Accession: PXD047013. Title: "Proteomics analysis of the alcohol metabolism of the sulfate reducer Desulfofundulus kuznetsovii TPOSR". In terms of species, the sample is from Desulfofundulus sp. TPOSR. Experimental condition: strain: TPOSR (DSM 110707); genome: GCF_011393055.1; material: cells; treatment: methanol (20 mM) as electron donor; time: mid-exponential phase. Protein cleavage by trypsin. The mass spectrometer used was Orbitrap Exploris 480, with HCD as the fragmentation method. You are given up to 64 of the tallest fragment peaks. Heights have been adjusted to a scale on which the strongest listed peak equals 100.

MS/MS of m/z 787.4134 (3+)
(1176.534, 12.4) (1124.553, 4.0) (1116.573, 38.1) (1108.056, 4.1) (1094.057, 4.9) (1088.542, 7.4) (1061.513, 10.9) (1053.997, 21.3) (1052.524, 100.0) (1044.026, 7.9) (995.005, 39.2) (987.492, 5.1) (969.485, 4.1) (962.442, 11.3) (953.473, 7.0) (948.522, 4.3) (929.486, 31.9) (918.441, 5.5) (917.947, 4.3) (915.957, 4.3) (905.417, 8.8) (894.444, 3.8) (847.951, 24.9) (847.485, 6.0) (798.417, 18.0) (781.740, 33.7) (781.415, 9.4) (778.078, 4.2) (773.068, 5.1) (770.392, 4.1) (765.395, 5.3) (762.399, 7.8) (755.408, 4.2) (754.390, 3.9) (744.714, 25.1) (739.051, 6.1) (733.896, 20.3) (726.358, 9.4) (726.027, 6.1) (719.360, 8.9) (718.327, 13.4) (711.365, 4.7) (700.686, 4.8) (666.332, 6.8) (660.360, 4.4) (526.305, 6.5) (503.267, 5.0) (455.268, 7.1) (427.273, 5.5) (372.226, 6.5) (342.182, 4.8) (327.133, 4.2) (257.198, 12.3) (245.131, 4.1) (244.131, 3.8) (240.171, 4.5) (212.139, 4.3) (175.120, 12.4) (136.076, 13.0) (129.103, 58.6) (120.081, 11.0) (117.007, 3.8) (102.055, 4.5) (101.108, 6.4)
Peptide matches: {"KKDMYVEFGGTRTPSFELVR": "high"}
Modifications: none | Chemical formula: C106H166N28O31S | Monoisotopic mass: 2359.1995 Da | Precursor error: +8.0 ppm | Bonds covered: 11 of 19 | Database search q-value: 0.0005 | Observed mass: 2359.218 Da | Order taken from the database: G9-R12, T13-L18
Identified fragments:
175.12 → y(1)
948.52 → y(8)
660.36 → y(12)²⁺
733.90 → y(13)²⁺
798.42 → y(14)²⁺
847.95 → y(15)²⁺
929.49 → y(16)²⁺
995.01 → y(17)²⁺
1052.52 → y(18)²⁺
1116.57 → y(19)²⁺
744.71 → y(19)³⁺
257.20 → b(2)
129.10 → b(2)²⁺
372.23 → b(3)
503.27 → b(4)
666.33 → b(5)
765.40 → b(6)
894.44 → b(7)
1044.03 → b(18)²⁺
1108.06 → y(19)-NH3²⁺
240.17 → b(2)-NH3
101.11 → a(1)
781.42 → parent-H2O³⁺
781.74 → parent-NH3³⁺
244.13 → internal KD
102.06 → imm(E)
120.08 → imm(F)
136.08 → imm(Y)